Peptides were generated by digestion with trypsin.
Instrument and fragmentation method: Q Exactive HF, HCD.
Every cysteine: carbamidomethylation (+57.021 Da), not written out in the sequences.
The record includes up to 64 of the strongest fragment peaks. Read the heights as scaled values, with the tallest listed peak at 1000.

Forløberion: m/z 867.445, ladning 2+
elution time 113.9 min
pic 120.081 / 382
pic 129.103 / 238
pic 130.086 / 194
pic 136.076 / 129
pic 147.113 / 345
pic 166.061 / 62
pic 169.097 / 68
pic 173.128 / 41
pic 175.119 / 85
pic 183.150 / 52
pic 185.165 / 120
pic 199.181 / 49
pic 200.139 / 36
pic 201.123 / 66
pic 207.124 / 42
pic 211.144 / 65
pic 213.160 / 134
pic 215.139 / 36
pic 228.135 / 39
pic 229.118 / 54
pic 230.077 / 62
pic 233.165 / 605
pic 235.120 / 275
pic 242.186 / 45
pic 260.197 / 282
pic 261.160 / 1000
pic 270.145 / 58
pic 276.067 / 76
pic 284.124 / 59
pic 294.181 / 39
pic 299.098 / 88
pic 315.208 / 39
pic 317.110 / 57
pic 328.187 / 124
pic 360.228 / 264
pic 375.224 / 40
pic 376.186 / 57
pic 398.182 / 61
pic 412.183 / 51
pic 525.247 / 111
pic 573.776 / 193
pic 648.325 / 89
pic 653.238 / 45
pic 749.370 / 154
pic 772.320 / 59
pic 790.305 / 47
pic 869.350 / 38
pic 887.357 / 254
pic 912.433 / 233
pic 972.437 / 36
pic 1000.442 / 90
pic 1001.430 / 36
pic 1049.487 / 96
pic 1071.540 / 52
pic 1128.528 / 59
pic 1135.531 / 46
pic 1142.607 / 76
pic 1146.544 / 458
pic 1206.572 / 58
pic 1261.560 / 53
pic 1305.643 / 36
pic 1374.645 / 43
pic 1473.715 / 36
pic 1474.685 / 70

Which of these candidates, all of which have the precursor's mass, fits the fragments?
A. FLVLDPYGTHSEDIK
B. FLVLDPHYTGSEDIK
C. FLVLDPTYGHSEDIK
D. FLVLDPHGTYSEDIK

The peptide is FLVLDPHYTGSEDIK (B). Matched b and y fragment ions: 13 for A, 16 for B, 13 for C and 14 for D.

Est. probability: 99%
Peak identities:
261.16 b2
233.17 a2
1146.54 y10
120.08 imm. F
147.11 y1
260.20 y2
235.12 internal PH
360.23 b3
129.10 y1-H2O
912.43 y8
130.09 y1-NH3
573.78 y10++
749.37 y7
213.16 internal LV
136.08 imm. Y
328.19 internal VLD
185.17 internal LV-CO
525.25 y9++
1049.49 y9
648.33 y6
1474.69 b13
201.12 internal LD-CO
398.18 internal PHY
1128.53 y10-H2O
229.12 internal LD
1261.56 y11
242.19 y2-H2O
1374.65 y12
207.12 internal PH-CO
375.22 y3
1473.72 y13